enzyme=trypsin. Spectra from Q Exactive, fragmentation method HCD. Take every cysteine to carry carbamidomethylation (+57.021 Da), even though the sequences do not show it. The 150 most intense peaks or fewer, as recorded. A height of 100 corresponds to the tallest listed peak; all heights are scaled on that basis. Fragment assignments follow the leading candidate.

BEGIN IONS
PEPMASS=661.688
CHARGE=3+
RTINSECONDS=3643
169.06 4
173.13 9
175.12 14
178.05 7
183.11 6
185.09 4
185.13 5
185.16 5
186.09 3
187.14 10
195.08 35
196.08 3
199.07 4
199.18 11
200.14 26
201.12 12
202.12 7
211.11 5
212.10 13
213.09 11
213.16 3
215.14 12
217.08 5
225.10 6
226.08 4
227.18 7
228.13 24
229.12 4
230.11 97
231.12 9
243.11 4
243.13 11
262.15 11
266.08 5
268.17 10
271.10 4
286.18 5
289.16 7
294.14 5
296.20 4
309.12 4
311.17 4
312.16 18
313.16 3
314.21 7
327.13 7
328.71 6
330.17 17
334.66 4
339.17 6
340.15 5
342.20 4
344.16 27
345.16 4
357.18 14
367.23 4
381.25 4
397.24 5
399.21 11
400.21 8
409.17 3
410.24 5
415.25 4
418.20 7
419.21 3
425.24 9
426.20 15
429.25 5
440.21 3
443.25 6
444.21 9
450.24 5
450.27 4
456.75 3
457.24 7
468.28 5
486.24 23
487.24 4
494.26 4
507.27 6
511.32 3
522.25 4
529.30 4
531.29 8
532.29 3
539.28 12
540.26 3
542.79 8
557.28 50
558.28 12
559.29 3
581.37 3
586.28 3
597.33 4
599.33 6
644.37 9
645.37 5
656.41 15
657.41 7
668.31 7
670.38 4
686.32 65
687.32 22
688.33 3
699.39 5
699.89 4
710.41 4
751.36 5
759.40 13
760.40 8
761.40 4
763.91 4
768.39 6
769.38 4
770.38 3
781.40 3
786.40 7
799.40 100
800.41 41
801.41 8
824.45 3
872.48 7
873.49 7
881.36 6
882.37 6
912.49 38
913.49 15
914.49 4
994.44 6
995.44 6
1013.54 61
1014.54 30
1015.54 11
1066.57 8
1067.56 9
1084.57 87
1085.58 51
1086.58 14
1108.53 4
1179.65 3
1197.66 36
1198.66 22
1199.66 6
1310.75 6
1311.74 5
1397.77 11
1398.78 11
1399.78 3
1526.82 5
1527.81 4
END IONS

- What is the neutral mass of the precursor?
  1982.042 Da, i.e. (m/z − 1.00728) × 3.

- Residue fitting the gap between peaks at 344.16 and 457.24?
  The difference is 113.08, which corresponds to leucine or isoleucine (L/I), residue mass 113.08.

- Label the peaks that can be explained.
  175.12 -> y1 +R, 262.15 -> y2 +S, 399.21 -> y3 +H, 486.24 -> y4 +S, 557.28 -> y5 +A, 686.32 -> y6 +E, 799.40 -> y7 +I, 400.21 -> y7 2+, 912.49 -> y8 +I, 456.75 -> y8 2+, 1013.54 -> y9 +T, 507.27 -> y9 2+, 1084.57 -> y10 +A, 542.79 -> y10 2+, 1197.66 -> y11 +I, 599.33 -> y11 2+, 1310.75 -> y12 +L, 1397.77 -> y13 +S, 699.39 -> y13 2+, 1526.82 -> y14 +E, 763.91 -> y14 2+, 230.11 -> b2 +TQ, 344.16 -> b3 +N, 457.24 -> b4 +L, 586.28 -> b5 +E, 786.40 -> b7 +SL, 540.26 -> y5-NH3, 668.31 -> y6-H2O, 334.66 -> y6-H2O 2+, 781.40 -> y7-H2O, 1066.57 -> y10-H2O, 1179.65 -> y11-H2O, 212.10 -> b2-H2O, 213.09 -> b2-NH3, 327.13 -> b3-NH3, 440.21 -> b4-NH3, 768.39 -> b7-H2O, 202.12 -> a2, 429.25 -> a4, 173.13 -> internal-SL-CO, 183.11 -> internal-SL-H2O, 185.13 -> internal-IA, 187.14 -> internal-TI-CO, 199.07 -> internal-ES-H2O, 199.18 -> internal-LI-CO, 200.14 -> internal-NL-CO, 201.12 -> internal-SL, 215.14 -> internal-TI, 217.08 -> internal-ES, 225.10 -> internal-SH, 227.18 -> internal-LI, 228.13 -> internal-NL, 243.11 -> internal-QN, 243.13 -> internal-LE, 268.17 -> internal-IAT-H2O, 286.18 -> internal-IAT, 296.20 -> internal-SLI-H2O, 312.16 -> internal-LES-H2O, 314.21 -> internal-SLI, 330.17 -> internal-LES, 339.17 -> internal-NLE-H2O, 357.18 -> internal-NLE, 443.25 -> internal-LESL, 444.21 -> internal-NLES, 231.12 -> b2 iso1, 313.16 -> internal-LES-H2O iso1, 345.16 -> b3 iso1, 487.24 -> y4 iso1, 558.28 -> y5 iso1, 559.29 -> y5 iso2, 687.32 -> y6 iso1, 688.33 -> y6 iso2, 699.89 -> y13 2+ iso1, 769.38 -> b7-H2O iso1, 800.41 -> y7 iso1, 801.41 -> y7 iso2, 913.49 -> y8 iso1, 914.49 -> y8 iso2, 1014.54 -> y9 iso1, 1015.54 -> y9 iso2, 1067.56 -> y10-H2O iso1, 1085.58 -> y10 iso1, 1086.58 -> y10 iso2, 1198.66 -> y11 iso1, 1199.66 -> y11 iso2, 1311.74 -> y12 iso1, 1398.78 -> y13 iso1, 1399.78 -> y13 iso2, 1527.81 -> y14 iso1

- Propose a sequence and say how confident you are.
  TQNLESLIATIIEASHSR
Match confidence: 0.99
Likely co-fragmented peptide: NPPQGEEELLLDLLENR/3 at m/z 660.34, with 289.16 -> y2, 418.20 -> y3, 531.29 -> y4, 644.37 -> y5, 759.40 -> y6, 872.48 -> y7, 881.36 -> b8, 994.44 -> b9